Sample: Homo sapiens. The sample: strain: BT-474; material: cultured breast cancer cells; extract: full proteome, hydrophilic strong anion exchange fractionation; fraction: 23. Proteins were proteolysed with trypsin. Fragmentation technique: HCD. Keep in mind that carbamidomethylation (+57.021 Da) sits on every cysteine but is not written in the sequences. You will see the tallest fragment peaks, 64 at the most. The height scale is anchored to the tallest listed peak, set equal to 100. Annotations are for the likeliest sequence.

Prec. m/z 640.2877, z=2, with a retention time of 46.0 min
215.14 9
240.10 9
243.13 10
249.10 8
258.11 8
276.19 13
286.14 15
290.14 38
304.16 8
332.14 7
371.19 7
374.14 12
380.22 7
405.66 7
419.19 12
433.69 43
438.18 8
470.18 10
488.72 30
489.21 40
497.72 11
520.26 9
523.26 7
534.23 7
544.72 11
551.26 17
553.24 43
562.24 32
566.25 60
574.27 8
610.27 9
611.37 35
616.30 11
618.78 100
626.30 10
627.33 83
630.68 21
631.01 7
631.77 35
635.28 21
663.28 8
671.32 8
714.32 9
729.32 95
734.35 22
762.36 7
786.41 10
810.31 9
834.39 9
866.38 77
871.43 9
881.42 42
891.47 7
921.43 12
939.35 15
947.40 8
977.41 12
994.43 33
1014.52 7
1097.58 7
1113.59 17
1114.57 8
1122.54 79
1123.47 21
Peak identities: 290.14 [y2], 419.19 [y3], 566.25 [y4], 729.32 [y5], 866.38 [y6], 433.69 [y6^2], 994.43 [y7], 497.72 [y7^2], 1123.47 [y8], 562.24 [y8^2], 286.14 [b2], 551.26 [b4], 714.32 [b5], 977.41 [y7-NH3], 488.72 [y7-H2O^2], 489.21 [y7-NH3^2], 534.23 [b4-NH3], 544.72 [b8-NH3^2], 523.26 [a4], 631.77 [p-NH3^2], 240.10 [internal EQ-H2O], 258.11 [internal EQ]
Peptide: [+43.0058]-IEQHYFEDR
Confidence: 99%
PTMs: carbamylation on the N-terminus
Backbone bonds with an ion: 7 of 8